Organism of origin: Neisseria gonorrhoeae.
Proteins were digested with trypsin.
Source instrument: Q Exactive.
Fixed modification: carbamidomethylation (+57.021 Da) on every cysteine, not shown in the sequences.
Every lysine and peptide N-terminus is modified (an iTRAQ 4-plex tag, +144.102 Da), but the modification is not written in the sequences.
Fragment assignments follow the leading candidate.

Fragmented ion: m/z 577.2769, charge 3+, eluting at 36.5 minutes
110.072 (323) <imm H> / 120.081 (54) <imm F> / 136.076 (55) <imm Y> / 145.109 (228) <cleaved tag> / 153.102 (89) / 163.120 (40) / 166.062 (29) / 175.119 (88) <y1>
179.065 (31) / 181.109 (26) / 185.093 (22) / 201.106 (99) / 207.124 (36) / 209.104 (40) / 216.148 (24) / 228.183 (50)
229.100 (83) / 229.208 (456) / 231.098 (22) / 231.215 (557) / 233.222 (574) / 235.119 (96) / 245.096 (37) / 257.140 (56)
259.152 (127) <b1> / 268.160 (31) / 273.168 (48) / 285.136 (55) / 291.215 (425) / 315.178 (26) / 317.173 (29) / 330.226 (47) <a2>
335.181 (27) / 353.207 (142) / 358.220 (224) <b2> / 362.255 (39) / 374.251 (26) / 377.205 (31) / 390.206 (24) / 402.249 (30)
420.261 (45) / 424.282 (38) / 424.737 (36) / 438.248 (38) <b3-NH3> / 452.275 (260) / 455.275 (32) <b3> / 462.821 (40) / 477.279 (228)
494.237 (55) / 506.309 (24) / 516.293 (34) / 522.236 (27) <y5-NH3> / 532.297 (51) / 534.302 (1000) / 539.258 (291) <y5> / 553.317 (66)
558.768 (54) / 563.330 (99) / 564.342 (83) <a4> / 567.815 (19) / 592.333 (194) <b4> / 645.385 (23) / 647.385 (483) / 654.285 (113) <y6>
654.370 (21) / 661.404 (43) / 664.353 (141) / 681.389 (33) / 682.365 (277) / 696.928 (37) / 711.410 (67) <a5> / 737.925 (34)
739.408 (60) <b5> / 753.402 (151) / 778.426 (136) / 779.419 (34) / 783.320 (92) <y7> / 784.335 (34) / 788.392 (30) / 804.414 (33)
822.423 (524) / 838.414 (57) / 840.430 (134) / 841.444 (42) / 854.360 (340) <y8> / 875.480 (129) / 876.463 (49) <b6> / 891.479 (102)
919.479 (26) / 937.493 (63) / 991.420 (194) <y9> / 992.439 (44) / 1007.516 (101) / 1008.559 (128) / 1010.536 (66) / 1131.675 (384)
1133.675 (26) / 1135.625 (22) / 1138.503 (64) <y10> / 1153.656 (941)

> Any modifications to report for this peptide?
Reportable modification: yes; deamidation on Q8.

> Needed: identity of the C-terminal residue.
R, that is, arginine.

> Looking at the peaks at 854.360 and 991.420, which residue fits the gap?
The residue mass of histidine (H) is 137.059, which matches the gap of 137.060.

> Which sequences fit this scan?
NVPHFHAQ[+0.9840]DGSGYR [99%]

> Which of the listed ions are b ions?
b1, b2, b3, b4, b5 and b6.